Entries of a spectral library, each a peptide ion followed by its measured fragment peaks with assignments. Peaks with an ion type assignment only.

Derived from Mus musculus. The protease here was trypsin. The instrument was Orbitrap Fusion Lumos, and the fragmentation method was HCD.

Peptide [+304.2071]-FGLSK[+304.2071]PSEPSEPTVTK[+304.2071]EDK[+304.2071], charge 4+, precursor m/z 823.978
305.21 605 whole tag
451.32 999 y1
452.28 310 b1
509.31 121 b2
566.35 227 y2
571.37 555 b5++
594.40 100 a3
614.88 128 y5++
622.39 261 b3
695.39 210 y3
709.42 226 b4
727.93 466 b8++
763.46 345 y8++
819.97 117 b10++
884.49 142 b11++
920.02 285 y11++
1019.54 157 y13-NH3++
1076.59 185 y14++
1228.74 101 y5
1525.91 108 y8
Confidence: very high